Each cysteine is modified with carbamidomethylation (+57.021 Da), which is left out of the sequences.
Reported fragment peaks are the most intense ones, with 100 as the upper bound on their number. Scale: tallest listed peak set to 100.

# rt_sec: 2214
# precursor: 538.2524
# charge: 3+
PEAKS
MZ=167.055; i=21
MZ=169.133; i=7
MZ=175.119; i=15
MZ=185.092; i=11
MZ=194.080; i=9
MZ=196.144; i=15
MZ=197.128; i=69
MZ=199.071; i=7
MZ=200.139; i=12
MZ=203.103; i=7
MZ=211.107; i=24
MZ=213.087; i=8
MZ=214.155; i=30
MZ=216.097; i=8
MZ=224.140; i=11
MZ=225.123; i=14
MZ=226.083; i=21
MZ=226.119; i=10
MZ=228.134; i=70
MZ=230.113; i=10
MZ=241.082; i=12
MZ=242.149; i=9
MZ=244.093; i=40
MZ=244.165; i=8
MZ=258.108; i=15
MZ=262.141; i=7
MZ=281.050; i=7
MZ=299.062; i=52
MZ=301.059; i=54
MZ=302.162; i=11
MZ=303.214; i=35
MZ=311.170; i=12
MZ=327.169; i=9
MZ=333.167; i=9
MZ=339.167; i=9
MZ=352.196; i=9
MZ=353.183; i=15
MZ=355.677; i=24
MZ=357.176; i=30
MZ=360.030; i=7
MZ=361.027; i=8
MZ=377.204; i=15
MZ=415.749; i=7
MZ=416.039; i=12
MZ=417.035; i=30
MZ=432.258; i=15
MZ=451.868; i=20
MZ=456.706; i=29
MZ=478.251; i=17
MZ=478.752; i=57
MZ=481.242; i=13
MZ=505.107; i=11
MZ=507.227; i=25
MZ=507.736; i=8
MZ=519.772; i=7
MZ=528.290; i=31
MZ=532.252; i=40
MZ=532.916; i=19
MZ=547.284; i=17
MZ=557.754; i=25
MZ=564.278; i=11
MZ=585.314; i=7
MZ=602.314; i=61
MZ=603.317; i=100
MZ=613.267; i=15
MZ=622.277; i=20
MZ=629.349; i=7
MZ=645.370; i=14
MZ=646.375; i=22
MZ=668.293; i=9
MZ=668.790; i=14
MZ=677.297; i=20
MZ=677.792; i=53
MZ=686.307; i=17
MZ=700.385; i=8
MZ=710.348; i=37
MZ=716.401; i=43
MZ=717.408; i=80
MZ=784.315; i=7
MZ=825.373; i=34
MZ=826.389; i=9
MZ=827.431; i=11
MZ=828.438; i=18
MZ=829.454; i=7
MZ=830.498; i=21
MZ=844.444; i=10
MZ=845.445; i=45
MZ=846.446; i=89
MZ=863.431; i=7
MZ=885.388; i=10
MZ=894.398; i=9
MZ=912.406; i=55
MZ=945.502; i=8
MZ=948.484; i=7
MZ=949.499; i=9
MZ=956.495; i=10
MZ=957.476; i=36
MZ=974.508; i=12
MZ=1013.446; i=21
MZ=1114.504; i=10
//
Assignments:
912.41: y_7
677.79: y_11-NH3(2+)
532.25: p-H2O(3+)
710.35: y_5
825.37: y_6
214.16: a_2
456.71: y_7(2+)
557.75: y_9(2+)
507.23: y_8(2+)
355.68: y_5(2+)
1013.45: y_8
677.30: y_11-H2O(2+)
622.28: y_10(2+)
686.31: y_11(2+)
547.28: y_4
353.18: b_3-NH3
432.26: y_3
613.27: y_10-H2O(2+)
225.12: b_2-NH3
481.24: b_4-H2O
224.14: b_2-H2O
1114.50: y_9
885.39: b_8-H2O
352.20: b_3-H2O
242.15: b_2
894.40: y_7-H2O
Best match: QIQETTSDYDREK
Estimated probability: 99%
Chemical formula: C66H105N19O28 | Precursor error: -1.4 ppm | Share of listed intensity explained: 27% | Protein match: Chaperonin GroEL (groEL, O67943) | Taxon: Aquifex aeolicus | Neutral mass: 1611.735 Da

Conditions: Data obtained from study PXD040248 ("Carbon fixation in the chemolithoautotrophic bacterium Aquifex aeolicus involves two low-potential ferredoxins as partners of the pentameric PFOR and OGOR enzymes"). The sample was obtained from Aquifex aeolicus. Experimental condition: strain: VF5; material: cells; medium: SME mineral medium with thiosulfate under H2/CO2; time: late exponential phase; extract: total protein extract (5% SDS), S-Trap digestion. Enzymatic digestion was performed using trypsin. Peptides were fragmented with HCD and the spectra were recorded on Q Exactive.